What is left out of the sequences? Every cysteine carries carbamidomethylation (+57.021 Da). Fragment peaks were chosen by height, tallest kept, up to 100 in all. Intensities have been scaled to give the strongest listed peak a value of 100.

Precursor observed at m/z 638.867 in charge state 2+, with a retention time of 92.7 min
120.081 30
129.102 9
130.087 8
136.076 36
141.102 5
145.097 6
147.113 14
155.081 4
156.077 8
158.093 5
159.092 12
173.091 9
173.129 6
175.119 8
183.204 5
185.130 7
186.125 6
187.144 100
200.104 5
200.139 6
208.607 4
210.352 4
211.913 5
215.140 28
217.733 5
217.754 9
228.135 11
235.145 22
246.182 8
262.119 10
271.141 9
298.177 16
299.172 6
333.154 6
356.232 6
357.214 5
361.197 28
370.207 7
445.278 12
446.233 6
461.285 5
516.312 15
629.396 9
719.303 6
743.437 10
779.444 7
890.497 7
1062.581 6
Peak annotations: y1 +K (147.113) | y2 +V (246.182) | y4 +AQ (445.278) | y5 +A (516.312) | y6 +I (629.396) | y7 +N (743.437) | y8 +F (890.497) | y10 +TA (1062.581) | b2 +TL (215.140) | y1-18 (129.102) | y1-17 (130.087) | y3-17 (357.214) | b3-18 (298.177) | a2 (187.144) | internal TA-28 (145.097) | internal TA-18 (155.081) | internal TA (173.091) | internal AQ (200.104) | internal NI-28 (200.139) | internal NI (228.135) | internal FN (262.119) | internal AAQ (271.141) | internal NIA (299.172) | internal AFN (333.154) | internal NIAA (370.207) | F immonium (120.081)
Best hit: TLTAFNIAAQVK - 0.99
Modified residues: none | Molecular formula: C58H97N15O17 | Theoretical neutral mass: 1275.7187 Da | Share of listed intensity explained: 63% | Cleavages seen: 8 of 11 | Neutral mass: 1275.719 Da | Residues the ladder does not order: T1-L2, T3-A4, A9-Q10

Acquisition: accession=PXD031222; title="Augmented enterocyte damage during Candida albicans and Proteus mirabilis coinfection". Organisms in this study: Candida albicans and Proteus mirabilis HI4320. Sample conditions: strain: HI4320; medium: KBM cell culture medium; treatment: none (unconditioned medium); time: 5 h. Enzyme: trypsin. Run on Q Exactive HF.